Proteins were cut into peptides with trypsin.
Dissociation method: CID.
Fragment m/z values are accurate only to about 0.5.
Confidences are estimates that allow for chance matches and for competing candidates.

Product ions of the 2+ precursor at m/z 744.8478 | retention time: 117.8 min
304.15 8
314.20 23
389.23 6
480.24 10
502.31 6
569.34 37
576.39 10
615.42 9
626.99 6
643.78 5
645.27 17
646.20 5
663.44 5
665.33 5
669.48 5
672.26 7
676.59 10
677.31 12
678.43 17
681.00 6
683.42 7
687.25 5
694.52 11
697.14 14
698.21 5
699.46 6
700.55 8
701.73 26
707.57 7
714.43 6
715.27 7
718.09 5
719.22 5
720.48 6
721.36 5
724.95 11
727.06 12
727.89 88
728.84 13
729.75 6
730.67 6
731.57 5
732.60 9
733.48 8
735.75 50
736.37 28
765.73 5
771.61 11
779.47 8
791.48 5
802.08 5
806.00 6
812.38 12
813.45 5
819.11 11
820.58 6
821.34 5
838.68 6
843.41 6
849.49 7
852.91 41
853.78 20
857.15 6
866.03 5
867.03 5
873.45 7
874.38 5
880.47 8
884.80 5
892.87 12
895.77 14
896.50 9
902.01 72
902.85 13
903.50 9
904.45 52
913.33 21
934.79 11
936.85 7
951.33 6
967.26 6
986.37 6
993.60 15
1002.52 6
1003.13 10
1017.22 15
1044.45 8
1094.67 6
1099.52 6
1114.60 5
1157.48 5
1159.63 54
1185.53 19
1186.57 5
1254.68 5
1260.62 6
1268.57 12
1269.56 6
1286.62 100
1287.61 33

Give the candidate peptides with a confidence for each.
FALLMTNC[Carbamidomethyl]YATPS - 99%

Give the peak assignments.
  314.20 b3-H2O
  576.39 b5
  677.31 b6
  735.75 parent-H2O^2
  791.48 b7
  812.38 y7
  813.45 y7 isotope
  913.33 y8
  1044.45 y9
  1114.60 b9
  1157.48 y10
  1185.53 b10
  1186.57 b10 isotope
  1268.57 b11-H2O
  1286.62 b11
  1287.61 b11 isotope

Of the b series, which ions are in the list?
b5, b6, b7, b9, b10 and b11.

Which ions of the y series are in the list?
y7, y8, y9 and y10.